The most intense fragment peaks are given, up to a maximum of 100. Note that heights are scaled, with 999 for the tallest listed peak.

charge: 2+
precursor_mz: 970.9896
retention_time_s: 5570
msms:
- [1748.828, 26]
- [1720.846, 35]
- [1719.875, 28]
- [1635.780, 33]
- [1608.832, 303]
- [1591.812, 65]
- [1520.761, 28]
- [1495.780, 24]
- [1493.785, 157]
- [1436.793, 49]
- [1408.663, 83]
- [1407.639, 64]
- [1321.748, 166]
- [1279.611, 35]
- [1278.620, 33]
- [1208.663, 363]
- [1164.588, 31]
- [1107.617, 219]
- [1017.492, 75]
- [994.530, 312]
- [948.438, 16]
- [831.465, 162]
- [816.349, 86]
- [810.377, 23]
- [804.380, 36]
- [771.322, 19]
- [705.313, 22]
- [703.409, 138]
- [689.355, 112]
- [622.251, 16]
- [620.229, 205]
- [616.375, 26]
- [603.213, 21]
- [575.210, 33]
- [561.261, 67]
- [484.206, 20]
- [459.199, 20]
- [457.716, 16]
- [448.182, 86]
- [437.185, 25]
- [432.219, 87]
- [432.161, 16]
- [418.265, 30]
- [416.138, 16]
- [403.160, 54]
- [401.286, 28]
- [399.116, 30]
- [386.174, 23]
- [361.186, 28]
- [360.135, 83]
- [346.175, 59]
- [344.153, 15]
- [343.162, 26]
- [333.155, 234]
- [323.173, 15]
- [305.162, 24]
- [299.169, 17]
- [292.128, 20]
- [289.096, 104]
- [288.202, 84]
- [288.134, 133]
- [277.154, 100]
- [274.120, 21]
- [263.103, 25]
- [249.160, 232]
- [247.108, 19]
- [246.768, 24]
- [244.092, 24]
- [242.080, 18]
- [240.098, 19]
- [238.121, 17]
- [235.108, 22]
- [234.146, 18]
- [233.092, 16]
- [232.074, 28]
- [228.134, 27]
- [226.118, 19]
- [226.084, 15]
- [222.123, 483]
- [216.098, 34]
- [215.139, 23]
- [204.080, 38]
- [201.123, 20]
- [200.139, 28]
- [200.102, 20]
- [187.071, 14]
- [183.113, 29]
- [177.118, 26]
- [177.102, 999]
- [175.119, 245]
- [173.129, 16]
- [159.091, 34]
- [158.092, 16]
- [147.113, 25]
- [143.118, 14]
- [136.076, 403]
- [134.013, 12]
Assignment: [Carbamidomethyl]-FQDGDLTLYQSNTILR
Assignment confidence: leaning
Not ruled out: nothing close
Fragment matches: 136.076: immonium Y, 158.092: y1-NH3, 175.119: y1, 177.102: a1, 215.139: int(LT), 216.098: int(QS), 244.092: int(QD), 249.160: int(LY-CO), 277.154: int(LY), 288.202: y2, 292.128: int(YQ), 305.162: a2, 333.155: b2, 401.286: y3, 416.138: int(QDGD), 448.182: b3, 616.375: y5, 620.229: b5, 703.409: y6, 816.349: b7-H2O, 831.465: y7, 994.530: y8, 1107.617: y9, 1208.663: y10, 1321.748: y11, 1493.785: y13, 1591.812: y14-NH3, 1608.832: y14, 1635.780: b14-H2O, 1748.828: b15-H2O

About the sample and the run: The sample originates from Homo sapiens. Enzyme used for proteolysis: trypsin. Instrument: Q Exactive (fragmentation by HCD).